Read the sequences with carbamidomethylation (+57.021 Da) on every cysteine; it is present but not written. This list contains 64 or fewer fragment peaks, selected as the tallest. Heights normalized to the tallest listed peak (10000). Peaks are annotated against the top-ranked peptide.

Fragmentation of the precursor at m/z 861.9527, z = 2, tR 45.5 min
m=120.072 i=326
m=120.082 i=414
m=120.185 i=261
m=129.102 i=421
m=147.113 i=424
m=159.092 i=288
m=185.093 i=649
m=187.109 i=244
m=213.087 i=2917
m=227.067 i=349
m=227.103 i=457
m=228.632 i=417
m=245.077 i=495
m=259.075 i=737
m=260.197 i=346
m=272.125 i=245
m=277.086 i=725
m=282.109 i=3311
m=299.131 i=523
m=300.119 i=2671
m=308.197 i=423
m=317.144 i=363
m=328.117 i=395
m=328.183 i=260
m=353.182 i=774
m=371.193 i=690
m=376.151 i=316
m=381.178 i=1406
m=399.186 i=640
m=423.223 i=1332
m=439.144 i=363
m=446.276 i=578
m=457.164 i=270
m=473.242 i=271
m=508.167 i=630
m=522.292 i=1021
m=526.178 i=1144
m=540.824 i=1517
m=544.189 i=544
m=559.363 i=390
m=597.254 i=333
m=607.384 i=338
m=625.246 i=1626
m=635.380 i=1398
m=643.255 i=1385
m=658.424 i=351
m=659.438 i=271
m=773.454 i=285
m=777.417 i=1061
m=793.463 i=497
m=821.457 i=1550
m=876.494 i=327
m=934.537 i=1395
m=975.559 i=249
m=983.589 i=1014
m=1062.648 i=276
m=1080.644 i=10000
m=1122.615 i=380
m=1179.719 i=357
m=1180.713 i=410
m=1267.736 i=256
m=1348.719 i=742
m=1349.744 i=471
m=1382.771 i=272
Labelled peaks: 147.11 -> y1 +K, 260.20 -> y2 +I, 446.28 -> y3 +W, 559.36 -> y4 +L, 658.42 -> y5 +V, 773.45 -> y6 +D, 983.59 -> y8 +PI, 1080.64 -> y9 +P, 540.82 -> y9(2+), 1179.72 -> y10 +V, 245.08 -> b2 +ED, 457.16 -> b4 +PD, 544.19 -> b5 +S, 643.26 -> b6 +V, 129.10 -> y1-H2O, 1062.65 -> y9-H2O, 227.07 -> b2-H2O, 439.14 -> b4-H2O, 526.18 -> b5-H2O, 625.25 -> b6-H2O, 185.09 -> int(DP-CO), 187.11 -> int(SV), 213.09 -> int(DP), 282.11 -> int(PDS-H2O), 300.12 -> int(PDS), 308.20 -> int(PPI), 328.12 -> int(DPD), 399.19 -> int(PDSV), 423.22 -> int(PPID), 522.29 -> int(PPIDV), 635.38 -> int(PPIDVL), 159.09 -> imm W, 1180.71 -> y10 13C
First choice: EDPDSVPPIDVLWIK (confident, 99%)
Mods: none | Calculated monoisotopic mass: 1721.8876 Da | Share of listed intensity explained: 69% | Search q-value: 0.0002 | Taxon: Homo sapiens | Observed mass: 1721.891 Da | Residues the ladder does not order: E1-D2, P3-D4, P8-I9

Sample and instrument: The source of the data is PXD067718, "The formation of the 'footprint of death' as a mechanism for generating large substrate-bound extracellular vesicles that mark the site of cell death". Sample origin: Homo sapiens. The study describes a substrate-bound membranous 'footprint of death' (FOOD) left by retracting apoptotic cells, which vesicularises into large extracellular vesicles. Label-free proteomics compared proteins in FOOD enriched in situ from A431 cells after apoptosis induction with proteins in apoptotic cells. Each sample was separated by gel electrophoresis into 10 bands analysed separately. Experimental condition: strain: A431; treatment: BH3-mimetic cocktail (ABT-737 plus S63845); dose: 2.5 µM ABT-737, 0.5 µM S63845. Enzyme: trypsin. Recorded with HCD fragmentation (instrument: Orbitrap Eclipse).